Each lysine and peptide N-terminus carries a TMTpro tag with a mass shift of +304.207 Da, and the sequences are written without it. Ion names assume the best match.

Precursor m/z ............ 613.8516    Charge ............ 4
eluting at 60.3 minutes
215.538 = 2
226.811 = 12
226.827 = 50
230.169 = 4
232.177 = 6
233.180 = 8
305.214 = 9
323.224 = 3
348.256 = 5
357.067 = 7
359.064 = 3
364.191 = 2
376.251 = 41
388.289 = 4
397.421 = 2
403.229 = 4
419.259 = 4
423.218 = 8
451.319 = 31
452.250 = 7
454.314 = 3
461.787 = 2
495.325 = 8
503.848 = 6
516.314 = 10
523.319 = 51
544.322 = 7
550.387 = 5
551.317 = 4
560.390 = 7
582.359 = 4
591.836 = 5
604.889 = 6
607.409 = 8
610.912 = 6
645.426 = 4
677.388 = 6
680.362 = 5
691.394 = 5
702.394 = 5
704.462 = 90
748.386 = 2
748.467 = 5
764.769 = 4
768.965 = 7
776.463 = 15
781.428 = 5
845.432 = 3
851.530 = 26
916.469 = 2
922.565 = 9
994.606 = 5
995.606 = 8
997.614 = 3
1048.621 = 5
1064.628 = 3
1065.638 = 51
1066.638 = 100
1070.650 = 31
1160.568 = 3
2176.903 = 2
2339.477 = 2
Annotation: 544.322 y5; 748.386 y7; 845.432 y8; 423.218 y8(2+); 916.469 y9; 454.314 b3(2+); 503.848 b4(2+); 560.390 b5(2+); 610.912 b6(2+); 768.965 b10(2+); 781.428 y8-64; 645.426 b7-18(2+); 305.214 whole tag
Putative peptide: KIGVLTSGGDAPGM(ox)NAAIR, 90%
Modified residues: oxidation on M14
Calculated mass: 2451.3765 Da
Precursor error: +0.3 ppm
Explained intensity: 9%
Bonds covered: 8 of 18
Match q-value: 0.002
Observed mass: 2451.377 Da
Stretches of unproven order: K1-G3, S7-D10, G13-M14, N15-R19

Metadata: The digesting enzyme was trypsin. Acquisition was done on Orbitrap Fusion Lumos.